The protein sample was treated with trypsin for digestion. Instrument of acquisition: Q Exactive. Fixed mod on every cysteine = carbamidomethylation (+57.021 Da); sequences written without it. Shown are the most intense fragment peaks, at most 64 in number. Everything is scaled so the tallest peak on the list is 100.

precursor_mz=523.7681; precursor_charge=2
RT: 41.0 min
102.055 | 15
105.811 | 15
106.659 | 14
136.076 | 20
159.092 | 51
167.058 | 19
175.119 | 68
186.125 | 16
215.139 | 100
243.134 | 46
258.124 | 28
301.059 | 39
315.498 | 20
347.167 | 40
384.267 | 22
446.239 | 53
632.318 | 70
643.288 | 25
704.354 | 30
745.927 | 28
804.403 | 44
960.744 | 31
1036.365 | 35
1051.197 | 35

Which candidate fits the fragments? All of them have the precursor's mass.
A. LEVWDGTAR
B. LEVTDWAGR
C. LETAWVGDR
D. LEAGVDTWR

It is C, LETAWVGDR. The matched b and y ions number 3 for A, 3 for B, 6 for C and 3 for D.

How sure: 0.99
Fragment annotation: y1 175.119, y3 347.167, y4 446.239, y5 632.318, y7 804.403, b2 243.134, a2 215.139, int AW 258.124, imm. E 102.055, imm. W 159.092